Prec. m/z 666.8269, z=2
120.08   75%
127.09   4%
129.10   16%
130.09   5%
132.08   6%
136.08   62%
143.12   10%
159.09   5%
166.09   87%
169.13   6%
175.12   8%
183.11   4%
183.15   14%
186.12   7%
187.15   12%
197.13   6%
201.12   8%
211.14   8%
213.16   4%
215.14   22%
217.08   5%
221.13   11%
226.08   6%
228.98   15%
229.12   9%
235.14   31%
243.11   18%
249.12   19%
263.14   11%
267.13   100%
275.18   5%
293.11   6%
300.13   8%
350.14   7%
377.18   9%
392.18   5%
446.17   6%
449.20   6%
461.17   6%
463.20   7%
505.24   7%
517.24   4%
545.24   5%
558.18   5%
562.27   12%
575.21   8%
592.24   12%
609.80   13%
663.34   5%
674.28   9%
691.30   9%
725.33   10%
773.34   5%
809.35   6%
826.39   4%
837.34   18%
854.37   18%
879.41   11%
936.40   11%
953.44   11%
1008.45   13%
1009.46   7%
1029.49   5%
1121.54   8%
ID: YVNQGYEVITF (secure)
Modified residues: none
Formula: C63H89N13O19
Matched intensity: 69%
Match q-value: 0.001
Neutral mass: 1331.639 Da
Matched peaks: 166.09 y(1) +F, 267.13 y(2) +T, 263.14 b(2) +YV, 377.18 b(3) +N, 505.24 b(4) +Q, 562.27 b(5) +G, 725.33 b(6) +Y, 854.37 b(7) +E, 953.44 b(8) +V, 249.12 y(2)-18, 545.24 b(5)-17, 837.34 b(7)-17, 936.40 b(8)-17, 235.14 a(2), 187.15 int IT-28, 197.13 int IT-18, 201.12 int EV-28, 213.16 int VI, 215.14 int IT, 229.12 int EV, 243.11 int NQ, 293.11 int YE, 300.13 int NQG, 350.14 int GYE, 392.18 int YEV, 449.20 int GYEV, 463.20 int NQGY, 120.08 imm F, 136.08 imm Y

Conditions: Sample conditions: organism: Metallosphaera javensis; material: whole cells; treatment: none (host monoculture). The protease used was trypsin. Fragmentation by HCD; spectra measured on Orbitrap Exploris 480.